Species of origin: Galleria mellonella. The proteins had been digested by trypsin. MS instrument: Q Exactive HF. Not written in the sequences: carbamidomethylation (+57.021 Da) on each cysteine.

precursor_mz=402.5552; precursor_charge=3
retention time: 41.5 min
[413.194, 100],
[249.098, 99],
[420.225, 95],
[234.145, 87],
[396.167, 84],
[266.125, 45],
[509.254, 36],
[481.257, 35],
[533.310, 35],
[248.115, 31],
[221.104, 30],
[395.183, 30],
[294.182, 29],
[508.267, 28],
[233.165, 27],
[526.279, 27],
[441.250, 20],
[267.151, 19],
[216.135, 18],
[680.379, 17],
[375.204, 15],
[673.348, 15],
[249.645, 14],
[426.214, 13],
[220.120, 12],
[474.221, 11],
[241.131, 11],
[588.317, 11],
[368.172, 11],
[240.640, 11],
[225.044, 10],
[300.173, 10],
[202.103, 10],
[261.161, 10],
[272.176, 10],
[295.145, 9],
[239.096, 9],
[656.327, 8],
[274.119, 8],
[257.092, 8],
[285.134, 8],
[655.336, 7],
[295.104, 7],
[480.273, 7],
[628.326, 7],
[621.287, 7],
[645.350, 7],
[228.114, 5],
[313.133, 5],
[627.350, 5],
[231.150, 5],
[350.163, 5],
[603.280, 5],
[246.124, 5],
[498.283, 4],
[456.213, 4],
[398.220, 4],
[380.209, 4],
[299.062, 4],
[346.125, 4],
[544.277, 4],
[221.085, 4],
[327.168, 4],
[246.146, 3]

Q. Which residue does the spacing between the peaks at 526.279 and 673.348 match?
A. Taking the difference yields 147.069, in agreement with phenylalanine (F), residue mass 147.068.

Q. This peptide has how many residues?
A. Residues: 9.

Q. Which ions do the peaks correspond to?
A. 413.19 (b3), 249.10 (b2-NH3), 420.23 (y3), 234.15 (y2), 396.17 (b3-NH3), 266.13 (b2), 509.25 (b4-NH3), 533.31 (y4), 248.12 (b2-H2O), 395.18 (b3-H2O), 508.27 (b4-H2O), 233.17 (FI-CO internal), 526.28 (b4), 216.14 (y2-H2O), 680.38 (y5), 673.35 (b5), 300.17 (IW internal), 202.10 (y3-NH3²⁺), 261.16 (FI internal), 272.18 (IW-CO internal), 656.33 (b5-NH3), 274.12 (WS internal), 285.13 (HF internal), 655.34 (b5-H2O), 645.35 (a5), 246.12 (WS-CO internal), 498.28 (a4), 398.22 (HFI internal)

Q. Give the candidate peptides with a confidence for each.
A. QHFIFIWSK (high)

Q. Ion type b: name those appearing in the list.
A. b2, b3, b4 and b5.

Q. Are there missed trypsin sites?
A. The peptide contains none.

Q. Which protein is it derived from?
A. Possible lysine-specific histone demethylase 1-like (LOC113514762, A0ABM3MBA7), residues 334 to 342.